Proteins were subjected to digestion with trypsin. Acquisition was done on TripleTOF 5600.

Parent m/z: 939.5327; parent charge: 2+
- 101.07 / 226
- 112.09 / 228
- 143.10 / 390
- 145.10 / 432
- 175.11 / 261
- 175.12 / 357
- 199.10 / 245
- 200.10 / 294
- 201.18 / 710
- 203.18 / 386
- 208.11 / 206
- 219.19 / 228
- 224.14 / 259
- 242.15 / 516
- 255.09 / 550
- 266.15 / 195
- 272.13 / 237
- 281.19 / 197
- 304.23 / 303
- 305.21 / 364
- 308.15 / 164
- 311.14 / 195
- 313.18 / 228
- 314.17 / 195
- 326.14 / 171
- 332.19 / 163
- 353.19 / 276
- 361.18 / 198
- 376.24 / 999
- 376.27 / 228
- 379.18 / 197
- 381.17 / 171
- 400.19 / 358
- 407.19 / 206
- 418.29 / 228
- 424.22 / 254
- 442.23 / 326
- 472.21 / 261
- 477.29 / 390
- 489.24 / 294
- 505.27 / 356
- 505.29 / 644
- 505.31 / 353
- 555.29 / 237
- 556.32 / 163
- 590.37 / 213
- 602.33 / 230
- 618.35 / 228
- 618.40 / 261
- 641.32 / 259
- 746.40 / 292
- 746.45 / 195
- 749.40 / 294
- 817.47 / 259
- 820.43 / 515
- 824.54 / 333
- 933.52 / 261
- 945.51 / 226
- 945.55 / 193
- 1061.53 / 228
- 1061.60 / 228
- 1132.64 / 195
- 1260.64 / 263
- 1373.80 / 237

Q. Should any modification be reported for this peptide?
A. Yes, the peptide has an iTRAQ 8-plex tag on the N-terminus.

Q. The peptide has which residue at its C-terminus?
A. Residue: arginine (R).

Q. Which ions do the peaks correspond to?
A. 361.18 (y3), 489.24 (y4), 602.33 (y5), 749.40 (y6), 820.43 (y7), 933.52 (y8), 505.29 (b2), 817.47 (b5), 945.51 (b6), 472.21 (y4-NH3), 477.29 (a2), 590.37 (a3), 313.18 (int(LQA)), 442.23 (int(ELQA)), 101.07 (immonium Q)

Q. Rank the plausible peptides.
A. [iTRAQ8plex]-AELQAQIAFLQGER (0.99)

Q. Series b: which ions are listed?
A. b2, b5 and b6.

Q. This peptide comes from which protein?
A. Striatin (Strn, P70483), residues 75 to 88; number of other genes with the same peptide: 1.

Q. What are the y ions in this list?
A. y3, y4, y5, y6, y7 and y8.